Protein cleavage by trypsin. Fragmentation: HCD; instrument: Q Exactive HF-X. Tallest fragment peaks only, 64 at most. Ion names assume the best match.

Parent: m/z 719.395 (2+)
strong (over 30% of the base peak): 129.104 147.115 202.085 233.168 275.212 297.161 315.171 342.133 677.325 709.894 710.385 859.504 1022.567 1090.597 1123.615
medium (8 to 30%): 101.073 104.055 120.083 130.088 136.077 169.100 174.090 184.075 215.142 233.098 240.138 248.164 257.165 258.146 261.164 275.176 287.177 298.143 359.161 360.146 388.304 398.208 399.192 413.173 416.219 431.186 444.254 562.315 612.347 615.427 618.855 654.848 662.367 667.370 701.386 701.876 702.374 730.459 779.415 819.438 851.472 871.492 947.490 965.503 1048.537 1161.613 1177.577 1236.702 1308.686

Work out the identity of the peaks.
101.073 imm. Q | 129.104 y1-H2O | 130.088 y1-NH3 | 136.077 imm. Y | 147.115 y1 | 174.090 a2 | 184.075 b2-H2O | 202.085 b2 | 215.142 internal-LT | 275.212 y2 | 287.177 a3 | 297.161 b3-H2O | 298.143 b3-NH3 | 315.171 b3 | 398.208 b4-H2O | 399.192 b4-NH3 | 416.219 b4 | 562.315 y9²⁺ | 615.427 y5 | 618.855 y10²⁺ | 662.367 y11²⁺ | 710.385 parent-H2O²⁺ | 730.459 y6 | 859.504 y7 | 1022.567 y8 | 1123.615 y9 | 1236.702 y10

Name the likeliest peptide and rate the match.
NSLTYEDQVIKK [99%]

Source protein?
Stress response regulator gls24 homolog (MX635_07815, A0AAW8RDU4, Carnobacterium divergens), residues 25 to 36; it is shared, with other genes numbering 1.

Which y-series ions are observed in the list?
y1, y2, y5, y6, y7, y8, y9, y10 and y11.